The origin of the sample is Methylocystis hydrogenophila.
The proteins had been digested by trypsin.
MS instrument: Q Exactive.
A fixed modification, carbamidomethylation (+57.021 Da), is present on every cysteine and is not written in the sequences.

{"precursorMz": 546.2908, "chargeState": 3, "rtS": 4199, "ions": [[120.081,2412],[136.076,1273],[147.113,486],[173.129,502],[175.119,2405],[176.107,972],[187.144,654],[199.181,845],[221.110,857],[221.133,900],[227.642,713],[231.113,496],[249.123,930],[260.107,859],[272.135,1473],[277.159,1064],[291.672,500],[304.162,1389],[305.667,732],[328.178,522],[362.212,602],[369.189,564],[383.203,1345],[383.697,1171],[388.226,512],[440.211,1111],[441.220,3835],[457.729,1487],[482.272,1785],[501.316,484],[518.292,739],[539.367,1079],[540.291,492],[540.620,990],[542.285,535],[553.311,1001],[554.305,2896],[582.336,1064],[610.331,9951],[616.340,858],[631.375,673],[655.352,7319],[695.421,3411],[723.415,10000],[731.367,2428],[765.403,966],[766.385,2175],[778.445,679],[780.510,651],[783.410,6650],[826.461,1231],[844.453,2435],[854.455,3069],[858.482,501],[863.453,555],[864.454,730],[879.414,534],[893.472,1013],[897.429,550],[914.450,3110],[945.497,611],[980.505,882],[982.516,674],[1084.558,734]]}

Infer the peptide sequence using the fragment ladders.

Taking the precursor at m/z 546.2908 with its charge of 3+, we get a neutral mass of 1635.851 Da.

y ladder, starting at 19.018 for water plus a proton, read from the C-terminus:
y1 175.119: +156.101 = R
y2 304.162: +129.043 = E
y3 441.220: +137.058 = H
y4 554.305: +113.085 = L/I
y5 655.352: +101.047 = T
y6 783.410: +128.058 = Q
y7 914.450: +131.040 = M
y9 1084.558: +170.108 = a mass that would fit A + V, or G + L/I
From the last y ion to the whole peptide (MH+): 552.30 = a stretch of undetermined residues

b series, read from the N-terminus, starting from a proton (1.007):
b2 272.135: +271.128 = a mass that would fit D + R
b3 369.189: +97.054 = P
b4 482.272: +113.083 = L/I
b5 553.311: +71.039 = A
b6 610.331: +57.020 = G
b7 723.415: +113.084 = L/I
b8 854.455: +131.040 = M
b9 982.516: +128.061 = Q

Putting the steps together: <271.128>PLAGLMQTLHER. This is not a full sequence. Leu and Ile weigh the same, so both are written L.

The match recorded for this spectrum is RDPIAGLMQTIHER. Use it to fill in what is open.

271.128: RD, 271.128 by calculation
Total: 1635.852 Da calculated, 1635.851 Da from the precursor.

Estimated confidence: 99%
Annotated peaks: 175.119: y1; 304.162: y2; 441.220: y3; 554.305: y4; 655.352: y5; 328.178: y5^2+; 783.410: y6; 914.450: y7; 457.729: y7^2+; 1084.558: y9; 272.135: b2; 369.189: b3; 482.272: b4; 553.311: b5; 277.159: b5^2+; 610.331: b6; 305.667: b6^2+; 723.415: b7; 362.212: b7^2+; 854.455: b8; 982.516: b9; 542.285: b10^2+; 765.403: y6-H2O; 766.385: y6-NH3; 383.203: y6-H2O^2+; 383.697: y6-NH3^2+; 897.429: y7-NH3; 826.461: a8; 540.291: precursor-H2O^3+; 540.620: precursor-NH3^3+; 260.107: internal MQ
Apparently also in the isolation window: RVVIALQYIHGIGAK/3 at m/z 546.67, with 147.113: y1; 539.367: b5; 582.336: y6; 695.421: y7; 780.510: b7; 858.482: y8